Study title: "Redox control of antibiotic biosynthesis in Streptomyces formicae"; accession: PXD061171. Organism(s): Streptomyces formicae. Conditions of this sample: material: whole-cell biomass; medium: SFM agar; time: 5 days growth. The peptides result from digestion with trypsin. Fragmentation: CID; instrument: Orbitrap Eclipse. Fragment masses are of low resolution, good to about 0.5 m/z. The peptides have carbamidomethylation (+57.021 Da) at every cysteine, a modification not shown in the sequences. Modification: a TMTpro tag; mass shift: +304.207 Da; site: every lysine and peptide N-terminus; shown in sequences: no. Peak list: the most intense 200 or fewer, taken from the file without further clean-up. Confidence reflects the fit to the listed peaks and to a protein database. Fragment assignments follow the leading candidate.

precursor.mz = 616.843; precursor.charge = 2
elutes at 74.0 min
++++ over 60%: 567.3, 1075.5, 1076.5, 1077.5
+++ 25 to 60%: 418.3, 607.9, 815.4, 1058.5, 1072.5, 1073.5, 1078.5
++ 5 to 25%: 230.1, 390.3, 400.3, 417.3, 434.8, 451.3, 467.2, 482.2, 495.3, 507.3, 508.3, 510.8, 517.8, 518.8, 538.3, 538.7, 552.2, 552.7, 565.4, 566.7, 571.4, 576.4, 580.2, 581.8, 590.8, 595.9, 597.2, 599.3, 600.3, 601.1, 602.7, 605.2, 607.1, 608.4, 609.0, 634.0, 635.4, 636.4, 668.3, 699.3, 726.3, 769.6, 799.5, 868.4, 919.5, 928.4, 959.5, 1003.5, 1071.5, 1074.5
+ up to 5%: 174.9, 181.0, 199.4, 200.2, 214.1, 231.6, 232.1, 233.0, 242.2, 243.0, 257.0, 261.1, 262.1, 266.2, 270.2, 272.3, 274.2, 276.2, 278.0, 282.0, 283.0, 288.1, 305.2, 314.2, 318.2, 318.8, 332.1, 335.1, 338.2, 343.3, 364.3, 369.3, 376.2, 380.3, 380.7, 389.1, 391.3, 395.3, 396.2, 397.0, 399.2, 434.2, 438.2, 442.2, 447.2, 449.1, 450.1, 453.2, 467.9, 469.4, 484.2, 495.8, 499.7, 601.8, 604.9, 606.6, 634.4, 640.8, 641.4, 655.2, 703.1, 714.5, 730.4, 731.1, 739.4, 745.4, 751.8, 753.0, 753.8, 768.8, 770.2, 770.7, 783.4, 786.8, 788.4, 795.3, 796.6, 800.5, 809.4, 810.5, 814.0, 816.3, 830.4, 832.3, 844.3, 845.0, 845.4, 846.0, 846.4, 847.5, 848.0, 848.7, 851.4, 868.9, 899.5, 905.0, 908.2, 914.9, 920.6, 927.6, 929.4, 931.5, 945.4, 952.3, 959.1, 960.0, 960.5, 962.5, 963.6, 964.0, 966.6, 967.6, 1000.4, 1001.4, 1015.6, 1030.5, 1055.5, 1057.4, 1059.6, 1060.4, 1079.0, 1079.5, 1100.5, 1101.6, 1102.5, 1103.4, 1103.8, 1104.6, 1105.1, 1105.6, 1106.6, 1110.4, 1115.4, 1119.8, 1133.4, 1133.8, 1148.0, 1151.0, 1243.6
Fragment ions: 434.2 y3, 597.2 y4, 668.3 y5, 815.4 y6, 418.3 b1, 565.4 b2, 636.4 b3, 799.5 b4, 959.5 b5, 1058.5 b6, 580.2 y4-NH3, 390.3 a1, 607.9 prec-H2O++, 800.5 b4 isotope, 816.3 y6 isotope, 1059.6 b6 isotope
Likeliest peptide: LFAYCVR
Certainty: 99%
Formula: C51[13C]7H90N12[15N]2O13S
Theoretical neutral mass: 1231.6708 Da
Explained intensity: 20%
Cleavages seen: 6 of 6
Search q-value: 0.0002
Species: Streptomyces formicae
Neutral mass: 1231.671 Da